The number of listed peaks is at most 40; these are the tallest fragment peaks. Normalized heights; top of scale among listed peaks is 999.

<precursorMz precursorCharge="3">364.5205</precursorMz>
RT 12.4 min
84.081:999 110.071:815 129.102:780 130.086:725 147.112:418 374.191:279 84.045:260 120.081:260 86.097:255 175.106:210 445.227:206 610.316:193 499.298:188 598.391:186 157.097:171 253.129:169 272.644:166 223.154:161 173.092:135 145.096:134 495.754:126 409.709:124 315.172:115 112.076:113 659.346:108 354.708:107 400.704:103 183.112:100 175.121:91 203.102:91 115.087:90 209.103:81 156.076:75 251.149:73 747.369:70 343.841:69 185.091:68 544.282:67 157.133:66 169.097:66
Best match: TTAAHTQSFK
Reliability: 99%
Other contenders: none
Modified residues: none | Calculated mass: 1090.5407 Da | Mass error: -1.0 ppm | Protein match: MAX gene-associated protein (MGA, Q8IWI9) | Species: Homo sapiens
Fragment ions:
147.112  y1
610.316  y5
747.369  y6
374.191  y6^2
409.709  y7^2
445.227  y8^2
495.754  y9^2
203.102  b2
129.102  y1-H2O
130.086  y1-NH3
400.704  y7-H2O^2
185.091  b2-H2O
175.106  a2
145.096  int(TA-CO)
173.092  int(TA)
209.103  int(AH)
84.045  Imm-Q-NH3
84.081  Imm-K-NH3
110.071  Imm-H
120.081  Imm-F

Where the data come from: Sampled organism(s): Homo sapiens. Conditions of this sample: strain: K562; treatment: none (nuclear proteome); extract: nuclear extract, FASP digest; method: label-free, SAX fractionation; fraction: SAX pH 11. Proteolysis: trypsin. How were the ions fragmented? By HCD.